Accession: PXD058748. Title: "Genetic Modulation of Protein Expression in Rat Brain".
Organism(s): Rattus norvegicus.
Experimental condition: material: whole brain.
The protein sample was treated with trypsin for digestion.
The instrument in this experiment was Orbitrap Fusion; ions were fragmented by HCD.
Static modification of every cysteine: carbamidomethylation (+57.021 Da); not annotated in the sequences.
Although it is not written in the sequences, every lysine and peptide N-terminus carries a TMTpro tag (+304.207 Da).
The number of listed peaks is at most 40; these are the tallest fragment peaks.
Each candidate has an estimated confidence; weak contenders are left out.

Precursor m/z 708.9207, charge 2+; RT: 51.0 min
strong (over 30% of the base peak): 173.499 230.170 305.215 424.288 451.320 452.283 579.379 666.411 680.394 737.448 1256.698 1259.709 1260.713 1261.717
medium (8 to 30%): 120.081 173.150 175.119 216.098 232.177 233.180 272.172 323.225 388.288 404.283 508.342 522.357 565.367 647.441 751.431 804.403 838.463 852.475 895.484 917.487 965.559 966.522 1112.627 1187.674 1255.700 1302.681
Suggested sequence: FLDASGAK (0.99)
Formula: C52[13C]14H107N11[15N]4O18
Precursor error: -0.1 ppm
Protein's organism: Rattus norvegicus
Order taken from the database: none
Assignments: {"680.394": "b3", "452.283": "b1", "451.320": "y1", "737.448": "y5", "305.215": "cleaved tag", "579.379": "y3", "666.411": "y4", "424.288": "a1", "751.431": "b4", "565.367": "b2", "852.475": "y6", "522.357": "y2", "895.484": "b6", "966.522": "b7", "838.463": "b5", "216.098": "int ASG", "965.559": "y7", "120.081": "immonium F"}